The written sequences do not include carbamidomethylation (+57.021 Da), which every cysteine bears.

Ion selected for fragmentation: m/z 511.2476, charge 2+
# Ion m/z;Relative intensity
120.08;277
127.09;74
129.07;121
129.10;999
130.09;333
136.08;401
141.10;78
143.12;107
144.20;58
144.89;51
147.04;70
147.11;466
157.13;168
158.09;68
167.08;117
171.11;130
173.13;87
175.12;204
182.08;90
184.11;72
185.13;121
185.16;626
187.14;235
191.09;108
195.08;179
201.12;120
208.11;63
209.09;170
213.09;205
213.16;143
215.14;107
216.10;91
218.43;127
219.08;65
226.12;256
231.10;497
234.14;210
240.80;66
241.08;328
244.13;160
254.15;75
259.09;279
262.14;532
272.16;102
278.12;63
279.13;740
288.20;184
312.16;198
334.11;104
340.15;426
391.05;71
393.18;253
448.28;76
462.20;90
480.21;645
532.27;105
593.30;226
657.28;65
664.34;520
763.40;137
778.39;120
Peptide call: EEVAISMDK
Confidence: very strong
Mods: none | Elemental formula: C42H72N10O17S | Explained intensity: 48% | Protein's organism: Aspergillus fumigatus | Observed mass: 1020.481 Da
Peak labels: 129.10 (y1-H2O), 130.09 (y1-NH3), 147.11 (y1), 231.10 (a2), 241.08 (b2-H2O), 244.13 (y2-H2O), 254.15 (internal AIS-H2O), 259.09 (b2), 262.14 (y2), 272.16 (internal AIS), 334.11 (internal SMD), 340.15 (b3-H2O), 393.18 (y3), 462.20 (y4-H2O), 480.21 (y4), 593.30 (y5), 664.34 (y6), 763.40 (y7)

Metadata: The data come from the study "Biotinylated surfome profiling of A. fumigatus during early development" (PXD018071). Species sampled: Aspergillus fumigatus CEA10. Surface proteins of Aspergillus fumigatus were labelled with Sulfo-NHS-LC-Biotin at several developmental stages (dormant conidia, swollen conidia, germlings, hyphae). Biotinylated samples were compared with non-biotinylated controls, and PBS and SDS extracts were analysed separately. Surface biotinylation, bead disruption, PBS then SDS extraction, streptavidin enrichment, trypsin/Lys-C digestion, nanoLC Q Exactive HF data-dependent MS2 (Top15), two analytical replicates. Sample conditions: strain: CEA10; extract: SDS buffer extract. Protease: trypsin. These spectra were measured on Q Exactive HF.